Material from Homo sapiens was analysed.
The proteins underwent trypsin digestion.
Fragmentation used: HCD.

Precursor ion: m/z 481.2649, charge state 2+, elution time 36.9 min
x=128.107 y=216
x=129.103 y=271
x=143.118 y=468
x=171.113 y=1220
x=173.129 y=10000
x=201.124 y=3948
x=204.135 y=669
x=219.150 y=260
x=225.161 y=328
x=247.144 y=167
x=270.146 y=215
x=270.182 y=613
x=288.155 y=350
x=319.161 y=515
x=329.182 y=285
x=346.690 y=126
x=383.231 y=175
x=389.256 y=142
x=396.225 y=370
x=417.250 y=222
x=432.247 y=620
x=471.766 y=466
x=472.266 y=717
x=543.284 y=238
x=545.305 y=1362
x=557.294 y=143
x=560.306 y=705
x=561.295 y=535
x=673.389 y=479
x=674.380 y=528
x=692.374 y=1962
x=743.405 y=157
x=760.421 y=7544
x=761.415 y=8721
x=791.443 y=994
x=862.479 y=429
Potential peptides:
1. TVSLQ(deam)IDGK	98%
Mods: deamidation on Q5 | Elemental formula: C41H72N10O16 | Mass error: +2.6 ppm | Explained intensity: 61% | Bonds covered: 6 of 8 | Source protein: GTP-binding protein Di-Ras2 (DIRAS2, Q96HU8) | Organism: Homo sapiens | Neutral mass: 960.515 Da
Matched peaks: y1-H2O+ at 129.103, a2+ at 173.129, b2+ at 201.124, y2+ at 204.135, b3-H2O+ at 270.146, b3+ at 288.155, y3+ at 319.161, y6-NH3++ at 329.182, b4-H2O+ at 383.231, y4+ at 432.247, p-H2O++ at 472.266, y5-H2O+ at 543.284, y5+ at 561.295, y6+ at 674.380, y7-H2O+ at 743.405, y7+ at 761.415